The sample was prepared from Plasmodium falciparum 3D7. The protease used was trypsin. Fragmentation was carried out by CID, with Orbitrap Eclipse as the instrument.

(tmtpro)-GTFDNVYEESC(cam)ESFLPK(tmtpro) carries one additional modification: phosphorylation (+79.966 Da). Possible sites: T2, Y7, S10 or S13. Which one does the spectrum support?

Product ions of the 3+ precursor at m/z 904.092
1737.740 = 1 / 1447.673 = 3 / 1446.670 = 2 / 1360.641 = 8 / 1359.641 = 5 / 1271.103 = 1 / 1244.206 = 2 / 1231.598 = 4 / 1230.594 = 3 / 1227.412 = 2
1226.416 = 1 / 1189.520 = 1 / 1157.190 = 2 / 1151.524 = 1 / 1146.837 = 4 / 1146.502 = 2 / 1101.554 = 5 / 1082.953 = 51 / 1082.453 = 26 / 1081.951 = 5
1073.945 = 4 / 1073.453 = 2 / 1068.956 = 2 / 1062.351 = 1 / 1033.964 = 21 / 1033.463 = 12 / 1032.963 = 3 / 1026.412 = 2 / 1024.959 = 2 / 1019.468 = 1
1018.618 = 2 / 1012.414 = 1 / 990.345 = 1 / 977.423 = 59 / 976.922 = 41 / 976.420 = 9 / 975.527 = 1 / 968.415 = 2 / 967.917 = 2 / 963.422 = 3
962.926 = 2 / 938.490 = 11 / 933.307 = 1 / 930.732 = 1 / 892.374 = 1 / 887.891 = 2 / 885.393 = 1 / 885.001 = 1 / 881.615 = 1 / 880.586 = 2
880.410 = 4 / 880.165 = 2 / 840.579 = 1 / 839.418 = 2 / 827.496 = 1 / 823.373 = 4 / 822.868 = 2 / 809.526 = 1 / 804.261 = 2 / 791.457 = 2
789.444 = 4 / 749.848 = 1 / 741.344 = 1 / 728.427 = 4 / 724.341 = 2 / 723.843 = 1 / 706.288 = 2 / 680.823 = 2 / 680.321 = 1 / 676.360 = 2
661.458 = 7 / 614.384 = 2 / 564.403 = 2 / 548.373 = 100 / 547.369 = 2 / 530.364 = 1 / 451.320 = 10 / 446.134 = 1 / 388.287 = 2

The modification is on S13: (tmtpro)-GTFDNVYEESC(cam)ES(ph)FLPK(tmtpro). The ion evidence from y5 at 975.527 and b10 at 1446.670 matches a modified S13 and not a modification on S10. There is a fit between b7 at 1101.554, b8 at 1230.594 and b9 at 1359.641 and S13, and none between b7 at 1101.554, b8 at 1230.594 and b9 at 1359.641 and Y7. S13 accounts for b6 at 938.490, b7 at 1101.554 and b9 at 1359.641, which T2 cannot do.

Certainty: 99%
Matched peaks: 548.373 is y2, 938.490 is b6, 451.320 is y1, 1360.641 is b9 M+1, 661.458 is y3, 1101.554 is b7, 1359.641 is b9, 1231.598 is b8 M+1, 1230.594 is b8, 1447.673 is b10 M+1, 1446.670 is b10, 839.418 is b5, 975.527 is y5, 530.364 is y2-18